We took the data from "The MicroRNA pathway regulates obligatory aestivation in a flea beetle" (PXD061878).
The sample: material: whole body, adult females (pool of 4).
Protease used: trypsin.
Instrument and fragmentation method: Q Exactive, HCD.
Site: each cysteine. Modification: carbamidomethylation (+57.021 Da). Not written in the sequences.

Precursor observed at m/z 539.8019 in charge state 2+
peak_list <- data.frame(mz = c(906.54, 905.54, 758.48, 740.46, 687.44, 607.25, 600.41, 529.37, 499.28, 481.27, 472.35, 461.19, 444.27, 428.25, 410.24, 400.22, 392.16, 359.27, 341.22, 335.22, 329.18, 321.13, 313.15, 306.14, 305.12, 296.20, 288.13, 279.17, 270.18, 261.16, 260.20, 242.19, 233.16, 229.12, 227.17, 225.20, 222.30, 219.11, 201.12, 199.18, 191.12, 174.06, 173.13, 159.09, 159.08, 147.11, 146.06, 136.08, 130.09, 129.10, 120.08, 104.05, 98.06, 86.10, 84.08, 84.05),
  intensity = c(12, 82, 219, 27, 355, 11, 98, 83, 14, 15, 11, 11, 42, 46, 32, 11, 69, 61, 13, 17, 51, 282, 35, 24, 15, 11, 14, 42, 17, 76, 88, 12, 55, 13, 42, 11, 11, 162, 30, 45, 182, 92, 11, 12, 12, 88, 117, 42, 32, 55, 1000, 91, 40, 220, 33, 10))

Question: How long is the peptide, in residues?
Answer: A total of 10 residues.

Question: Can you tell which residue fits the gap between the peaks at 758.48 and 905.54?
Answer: That is a gap of 147.06, so it matches phenylalanine (F) (residue mass 147.07).

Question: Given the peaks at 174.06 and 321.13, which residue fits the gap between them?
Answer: The spacing comes out at 147.07. That corresponds to phenylalanine (F), residue mass 147.07.

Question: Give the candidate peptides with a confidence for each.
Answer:
1) [Acetyl]-MFASAGLVLK, secure

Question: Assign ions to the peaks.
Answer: F immonium = 120.08, y7 = 687.44, b2 = 321.13, L/I immonium = 86.10, y8 = 758.48, FA-28 internal = 191.12, FA internal = 219.11, a1 = 146.06, y6 = 600.41, b1 = 174.06, M immonium = 104.05, y2 = 260.20, y1 = 147.11, y5 = 529.37, y9 = 905.54, b3 = 392.16, y3 = 359.27, y1-18 = 129.10, SAGL internal = 329.18, y9-18^2+ = 444.27, K-17 immonium = 84.08, y1-17 = 130.09, y8-18 = 740.46, FAS internal = 306.14, y7-18^2+ = 335.22, GLV internal = 270.18, FAS-18 internal = 288.13, AGLV internal = 341.22, y2-18 = 242.19, AS internal = 159.08, b6 = 607.25, b4-18 = 461.19, y4 = 472.35

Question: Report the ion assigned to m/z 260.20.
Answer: m/z: 260.20 | Ion: y2 | Description: the last 2 residues (LK), charge 1+